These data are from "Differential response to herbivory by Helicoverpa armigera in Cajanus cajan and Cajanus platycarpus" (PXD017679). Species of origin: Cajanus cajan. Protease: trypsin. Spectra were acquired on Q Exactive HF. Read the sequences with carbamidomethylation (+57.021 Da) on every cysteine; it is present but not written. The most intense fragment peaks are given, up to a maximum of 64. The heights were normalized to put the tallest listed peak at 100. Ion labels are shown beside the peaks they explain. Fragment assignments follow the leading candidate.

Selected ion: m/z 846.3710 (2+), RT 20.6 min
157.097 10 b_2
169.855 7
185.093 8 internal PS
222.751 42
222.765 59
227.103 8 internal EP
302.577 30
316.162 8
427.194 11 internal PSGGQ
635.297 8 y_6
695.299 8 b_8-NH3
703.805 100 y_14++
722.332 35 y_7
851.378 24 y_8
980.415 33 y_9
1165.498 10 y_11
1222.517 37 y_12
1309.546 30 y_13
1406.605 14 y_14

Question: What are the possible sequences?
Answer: VGEPSGGQEESSNESAK (99%)

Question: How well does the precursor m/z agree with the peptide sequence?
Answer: The m/z should be 846.3714 in theory, so the error is -0.4 ppm.

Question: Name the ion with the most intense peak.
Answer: Peak at m/z 703.805, assigned y_14++: the last 14 residues (PSGGQEESSNESAK), charge 2+.

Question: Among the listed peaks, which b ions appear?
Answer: b2.